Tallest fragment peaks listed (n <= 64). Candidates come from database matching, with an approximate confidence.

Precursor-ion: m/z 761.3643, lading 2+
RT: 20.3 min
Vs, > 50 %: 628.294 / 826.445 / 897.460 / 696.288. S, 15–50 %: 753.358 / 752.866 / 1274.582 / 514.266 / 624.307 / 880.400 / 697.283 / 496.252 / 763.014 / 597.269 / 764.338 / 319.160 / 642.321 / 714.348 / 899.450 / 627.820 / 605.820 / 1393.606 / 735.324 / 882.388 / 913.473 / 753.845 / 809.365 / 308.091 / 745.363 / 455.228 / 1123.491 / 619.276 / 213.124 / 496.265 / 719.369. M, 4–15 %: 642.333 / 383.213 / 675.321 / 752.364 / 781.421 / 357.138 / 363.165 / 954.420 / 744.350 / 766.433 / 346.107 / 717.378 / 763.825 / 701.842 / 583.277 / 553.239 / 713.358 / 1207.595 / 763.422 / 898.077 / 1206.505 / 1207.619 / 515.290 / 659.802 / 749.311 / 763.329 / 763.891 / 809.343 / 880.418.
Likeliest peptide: KGVNDQAISMDDTK - 0.99
Mass error: -0.0 ppm; Explained intensity: 32%; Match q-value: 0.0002; Precursor neutral mass: 1520.714 Da; Order not shown by the fragments: G2-V3, M10-D12, T13-K14
Fragment assignments: b5-H2O at 496.252, b5 at 514.266, y10-H2O++ at 553.239, y11++ at 619.276, b6-H2O at 624.307, b6 at 642.321, y12-H2O++ at 659.802, y6 at 696.288, b7 at 713.358, precursor-H2O++ at 752.364, y7 at 809.365, b8 at 826.445, y8 at 880.400, b9 at 913.473, y10 at 1123.491, b12 at 1274.582, y13 at 1393.606

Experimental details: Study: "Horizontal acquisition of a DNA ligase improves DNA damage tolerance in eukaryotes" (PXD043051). Sample from Adineta vaga. For digestion, trypsin was used. The instrument used was timsTOF Pro.